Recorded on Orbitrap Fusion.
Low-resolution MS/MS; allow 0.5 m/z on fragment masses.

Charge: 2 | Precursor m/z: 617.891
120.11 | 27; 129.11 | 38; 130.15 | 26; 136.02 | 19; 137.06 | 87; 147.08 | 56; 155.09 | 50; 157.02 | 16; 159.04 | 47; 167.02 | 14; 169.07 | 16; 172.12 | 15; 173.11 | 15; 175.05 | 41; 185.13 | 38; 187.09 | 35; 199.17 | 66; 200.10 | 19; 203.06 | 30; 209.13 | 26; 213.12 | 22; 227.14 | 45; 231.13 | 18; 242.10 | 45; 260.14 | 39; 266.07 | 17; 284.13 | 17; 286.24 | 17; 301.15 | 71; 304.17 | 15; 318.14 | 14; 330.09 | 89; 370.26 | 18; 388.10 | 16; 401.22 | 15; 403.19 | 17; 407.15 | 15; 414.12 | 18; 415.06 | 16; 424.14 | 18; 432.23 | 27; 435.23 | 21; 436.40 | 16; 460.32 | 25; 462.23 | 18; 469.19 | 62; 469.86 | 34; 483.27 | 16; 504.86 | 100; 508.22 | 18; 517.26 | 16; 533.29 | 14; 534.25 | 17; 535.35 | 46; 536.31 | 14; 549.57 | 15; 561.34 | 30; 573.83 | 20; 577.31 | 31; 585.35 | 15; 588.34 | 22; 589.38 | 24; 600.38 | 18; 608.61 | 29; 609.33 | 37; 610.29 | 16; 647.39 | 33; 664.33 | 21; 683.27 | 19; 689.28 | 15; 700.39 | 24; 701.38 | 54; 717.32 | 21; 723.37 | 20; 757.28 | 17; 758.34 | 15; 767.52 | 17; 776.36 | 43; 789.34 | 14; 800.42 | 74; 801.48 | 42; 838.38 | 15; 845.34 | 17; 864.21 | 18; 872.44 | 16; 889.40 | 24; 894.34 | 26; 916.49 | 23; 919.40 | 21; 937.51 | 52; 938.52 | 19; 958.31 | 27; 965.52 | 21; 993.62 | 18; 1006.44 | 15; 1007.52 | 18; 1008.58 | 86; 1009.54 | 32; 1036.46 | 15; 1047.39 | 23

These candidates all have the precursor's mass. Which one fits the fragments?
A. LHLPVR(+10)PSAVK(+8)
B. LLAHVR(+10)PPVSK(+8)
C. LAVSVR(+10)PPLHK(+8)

Option: B; peptide: LLAHVR(+10)PPVSK(+8).

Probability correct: 99%
Assignments: 155.09 -> y1 | 242.10 -> y2 | 535.35 -> y5 | 701.38 -> y6 | 800.42 -> y7 | 937.51 -> y8 | 469.19 -> y8^2+ | 1008.58 -> y9 | 504.86 -> y9^2+ | 561.34 -> y10^2+ | 227.14 -> b2 | 435.23 -> b4 | 534.25 -> b5 | 700.39 -> b6 | 993.62 -> b9 | 137.06 -> y1-H2O | 209.13 -> b2-H2O | 199.17 -> a2 | 536.31 -> y5 isotope | 801.48 -> y7 isotope | 938.52 -> y8 isotope | 1009.54 -> y9 isotope